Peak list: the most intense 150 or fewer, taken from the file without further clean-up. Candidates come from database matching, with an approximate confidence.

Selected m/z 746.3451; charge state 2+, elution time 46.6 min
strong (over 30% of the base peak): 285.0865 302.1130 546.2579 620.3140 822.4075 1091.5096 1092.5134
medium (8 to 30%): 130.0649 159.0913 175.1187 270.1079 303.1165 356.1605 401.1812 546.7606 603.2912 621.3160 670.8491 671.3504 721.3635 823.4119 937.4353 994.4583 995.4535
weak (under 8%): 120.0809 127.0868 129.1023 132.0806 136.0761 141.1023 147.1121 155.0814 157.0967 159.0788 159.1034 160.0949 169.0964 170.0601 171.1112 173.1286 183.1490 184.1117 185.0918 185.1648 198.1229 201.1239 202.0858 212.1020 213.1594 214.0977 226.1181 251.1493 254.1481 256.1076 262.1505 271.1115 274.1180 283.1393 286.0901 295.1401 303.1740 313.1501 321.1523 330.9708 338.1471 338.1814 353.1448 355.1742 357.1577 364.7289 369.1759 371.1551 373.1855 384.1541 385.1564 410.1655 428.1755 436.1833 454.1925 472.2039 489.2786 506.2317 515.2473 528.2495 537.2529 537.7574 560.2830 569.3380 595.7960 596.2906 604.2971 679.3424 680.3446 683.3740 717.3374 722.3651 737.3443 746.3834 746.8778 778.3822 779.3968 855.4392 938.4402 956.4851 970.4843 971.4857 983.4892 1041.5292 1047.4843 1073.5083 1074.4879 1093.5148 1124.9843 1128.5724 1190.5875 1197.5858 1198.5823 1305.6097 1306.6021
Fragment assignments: 175.12 y1, 338.18 y2, 620.31 y5, 721.36 y6, 822.41 y7, 937.44 y8, 994.46 y9, 1091.51 y10, 546.26 y10^2, 1190.59 y11, 595.80 y11^2, 1305.61 y12, 302.11 b2, 401.18 b3, 321.15 y2-NH3, 506.23 y4-NH3, 603.29 y5-NH3, 1073.51 y10-H2O, 1074.49 y10-NH3, 274.12 a2, 373.19 a3, 737.34 precursor-H2O^2, 127.09 internal PG-CO, 155.08 internal PG, 254.15 internal VPG, 270.11 internal PGD, 283.14 internal PGQ, 369.18 internal DVPG, 371.16 internal PGDT, 472.20 internal PGDTT, 136.08 immonium Y, 159.09 immonium W, 160.09 immonium W isotope, 271.11 internal PGD isotope, 303.12 b2 isotope, 546.76 y10^2 isotope, 596.29 y11^2 isotope, 604.30 y5-NH3 isotope, 621.32 y5 isotope, 722.37 y6 isotope, 823.41 y7 isotope, 938.44 y8 isotope, 995.45 y9 isotope, 1092.51 y10 isotope, 1093.51 y10 2nd isotope, 1306.60 y12 isotope
Sequence: WDVPGDTTPGQYR (firm)
Elemental formula: C66H94N18O22; Monoisotopic mass: 1490.6790 Da; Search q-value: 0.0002; Protein's organism: Mycobacterium tuberculosis; Measured neutral mass: 1490.676 Da; Order taken from the database: P9-Q11

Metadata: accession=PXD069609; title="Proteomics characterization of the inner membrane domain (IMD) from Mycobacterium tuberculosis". Organism: Mycobacterium tuberculosis TBR27. Conditions of this sample: material: inner membrane domain fraction; medium: Middlebrook 7H9 with OADC. Proteolytic enzyme: trypsin. Measurements were performed with Q Exactive as the instrument.